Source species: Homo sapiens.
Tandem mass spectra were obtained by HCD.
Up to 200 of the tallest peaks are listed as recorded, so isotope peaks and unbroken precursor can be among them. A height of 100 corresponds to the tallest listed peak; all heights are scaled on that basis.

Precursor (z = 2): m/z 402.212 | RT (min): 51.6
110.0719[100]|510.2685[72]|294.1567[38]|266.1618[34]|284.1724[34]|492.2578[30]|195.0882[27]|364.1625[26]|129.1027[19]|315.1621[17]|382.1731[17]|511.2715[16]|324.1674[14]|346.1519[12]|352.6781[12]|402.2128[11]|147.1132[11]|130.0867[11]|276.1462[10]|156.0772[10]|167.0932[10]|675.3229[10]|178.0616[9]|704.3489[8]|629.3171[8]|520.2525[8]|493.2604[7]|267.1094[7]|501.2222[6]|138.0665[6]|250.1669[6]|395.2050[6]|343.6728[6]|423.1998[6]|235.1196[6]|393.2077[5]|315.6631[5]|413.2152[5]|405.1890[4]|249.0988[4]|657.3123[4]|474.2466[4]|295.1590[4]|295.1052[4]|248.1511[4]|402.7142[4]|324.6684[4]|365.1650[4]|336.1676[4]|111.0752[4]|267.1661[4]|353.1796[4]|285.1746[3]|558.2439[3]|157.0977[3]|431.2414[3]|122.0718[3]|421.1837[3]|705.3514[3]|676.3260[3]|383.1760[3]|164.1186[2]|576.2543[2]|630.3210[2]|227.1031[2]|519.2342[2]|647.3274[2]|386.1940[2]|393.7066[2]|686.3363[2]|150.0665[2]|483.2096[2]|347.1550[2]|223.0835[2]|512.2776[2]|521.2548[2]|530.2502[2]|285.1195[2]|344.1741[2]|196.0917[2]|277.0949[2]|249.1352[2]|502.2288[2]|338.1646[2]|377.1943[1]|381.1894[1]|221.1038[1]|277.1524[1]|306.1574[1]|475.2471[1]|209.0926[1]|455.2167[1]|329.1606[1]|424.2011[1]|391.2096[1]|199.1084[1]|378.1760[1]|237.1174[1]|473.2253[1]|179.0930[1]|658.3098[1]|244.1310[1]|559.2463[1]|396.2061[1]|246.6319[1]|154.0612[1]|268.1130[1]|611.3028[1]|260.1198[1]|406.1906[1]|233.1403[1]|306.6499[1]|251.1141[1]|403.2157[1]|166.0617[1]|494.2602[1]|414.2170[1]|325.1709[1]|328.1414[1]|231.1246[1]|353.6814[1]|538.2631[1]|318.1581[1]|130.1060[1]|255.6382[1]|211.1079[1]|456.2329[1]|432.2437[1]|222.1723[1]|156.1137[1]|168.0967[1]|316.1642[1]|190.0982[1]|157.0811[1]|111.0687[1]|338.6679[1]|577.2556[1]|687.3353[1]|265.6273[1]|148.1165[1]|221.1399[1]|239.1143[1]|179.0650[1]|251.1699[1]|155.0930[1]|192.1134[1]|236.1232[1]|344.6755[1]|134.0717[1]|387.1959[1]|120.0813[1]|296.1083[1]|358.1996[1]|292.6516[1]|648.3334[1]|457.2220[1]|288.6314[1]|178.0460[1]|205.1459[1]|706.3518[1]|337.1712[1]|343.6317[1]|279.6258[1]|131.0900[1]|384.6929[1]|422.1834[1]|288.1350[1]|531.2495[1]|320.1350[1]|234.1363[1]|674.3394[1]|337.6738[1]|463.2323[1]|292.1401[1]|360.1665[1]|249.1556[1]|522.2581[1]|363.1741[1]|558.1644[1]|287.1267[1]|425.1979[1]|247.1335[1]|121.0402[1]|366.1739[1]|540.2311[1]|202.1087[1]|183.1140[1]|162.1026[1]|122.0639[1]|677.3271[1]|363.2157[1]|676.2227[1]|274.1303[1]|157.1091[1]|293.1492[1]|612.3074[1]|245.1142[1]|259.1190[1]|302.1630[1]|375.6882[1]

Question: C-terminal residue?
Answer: K, that is, lysine.

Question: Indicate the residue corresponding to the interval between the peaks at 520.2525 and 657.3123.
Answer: A difference of 137.0598 is observed; it matches histidine (H), residue mass 137.0589.

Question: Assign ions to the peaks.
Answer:
147.1132 y1 +K
284.1724 y2 +H
413.2152 y3 +E
510.2685 y4 +P
255.6382 y4++
647.3274 y5 +H
324.1674 y5++
704.3489 y6 +G
352.6781 y6++
157.0977 b2 +VG
294.1567 b3 +H
391.2096 b4 +P
520.2525 b5 +E
657.3123 b6 +H
329.1606 b6++
130.0867 y1-NH3
395.2050 y3-H2O
492.2578 y4-H2O
246.6319 y4-H2O++
629.3171 y5-H2O
315.1621 y5-H2O++
686.3363 y6-H2O
343.6728 y6-H2O++
276.1462 b3-H2O
129.1027 a2
266.1618 a3
363.2157 a4
393.2077 precursor-H2O++
402.2128 precursor++
167.0932 int(GH-CO)
195.0882 int(GH)
199.1084 int(PE-CO)
209.0926 int(PE-H2O)
227.1031 int(PE)
235.1196 int(HP)
239.1143 int(EH-CO)
249.0988 int(EH-H2O)
267.1094 int(EH)
292.1401 int(GHP)
346.1519 int(HPE-H2O)
364.1625 int(HPE)
421.1837 int(GHPE)
501.2222 int(HPEH)
110.0719 imm(H)
111.0752 imm(H) isotope
130.1060 a2 isotope
131.0900 y1-NH3 isotope
148.1165 y1 isotope
168.0967 int(GH-CO) isotope
196.0917 int(GH) isotope
236.1232 int(HP) isotope
247.1335 y4-H2O++ isotope
267.1661 a3 isotope
268.1130 int(EH) isotope
277.1524 b3-H2O isotope
285.1746 y2 isotope
295.1590 b3 isotope
315.6631 y5-H2O++ isotope
316.1642 y5-H2O++ 2nd isotope
324.6684 y5++ isotope
325.1709 y5++ 2nd isotope
344.1741 y6-H2O++ isotope
344.6755 y6-H2O++ 2nd isotope
347.1550 int(HPE-H2O) isotope
353.1796 y6++ isotope
353.6814 y6++ 2nd isotope
365.1650 int(HPE) isotope
393.7066 precursor-H2O++ isotope
396.2061 y3-H2O isotope
402.7142 precursor++ isotope
403.2157 precursor++ 2nd isotope
414.2170 y3 isotope
422.1834 int(GHPE) isotope
493.2604 y4-H2O isotope
494.2602 y4-H2O 2nd isotope
502.2288 int(HPEH) isotope
511.2715 y4 isotope
512.2776 y4 2nd isotope
521.2548 b5 isotope
522.2581 b5 2nd isotope
630.3210 y5-H2O isotope
648.3334 y5 isotope
658.3098 b6 isotope
687.3353 y6-H2O isotope
705.3514 y6 isotope
706.3518 y6 2nd isotope

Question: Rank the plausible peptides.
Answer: VGHPEHK, secure, 99%

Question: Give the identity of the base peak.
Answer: The signal at m/z 110.0719 is annotated imm(H): the immonium ion of histidine.